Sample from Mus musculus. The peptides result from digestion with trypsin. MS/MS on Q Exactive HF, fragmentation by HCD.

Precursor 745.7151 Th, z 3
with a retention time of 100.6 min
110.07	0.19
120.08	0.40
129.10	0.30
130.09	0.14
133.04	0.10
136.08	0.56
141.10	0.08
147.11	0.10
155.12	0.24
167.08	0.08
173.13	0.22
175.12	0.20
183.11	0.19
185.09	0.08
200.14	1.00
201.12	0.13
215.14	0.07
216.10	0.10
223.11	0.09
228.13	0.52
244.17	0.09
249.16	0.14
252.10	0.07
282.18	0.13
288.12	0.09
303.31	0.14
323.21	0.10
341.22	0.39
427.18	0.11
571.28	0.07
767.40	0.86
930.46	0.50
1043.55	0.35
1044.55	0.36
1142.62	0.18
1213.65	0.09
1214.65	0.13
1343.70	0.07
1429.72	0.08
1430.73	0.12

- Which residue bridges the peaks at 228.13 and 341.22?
  The separation is 113.09, consistent with leucine or isoleucine (L/I) at residue mass 113.08.

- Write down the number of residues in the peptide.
  Number of residues: 19.

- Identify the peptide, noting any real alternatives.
  1. NLLYSSQSEAVLYPVC(cam)HVR (confidence 0.99)

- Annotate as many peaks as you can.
  y1	175.12
y4	571.28
y6	767.40
y7	930.46
y8	1043.55
y9	1142.62
y10	1213.65
y12	1429.72
b2	228.13
b3	341.22
b3-H2O	323.21
a2	200.14
int(SQ)	216.10
int(SEA)	288.12
immonium H	110.07
immonium C(cam)	133.04
immonium Y	136.08
y8 13C	1044.55
y10 13C	1214.65
y12 13C	1430.73

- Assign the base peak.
  The signal at m/z 200.14 corresponds to a2, namely the first 2 residues (NL), charge 1+, minus CO.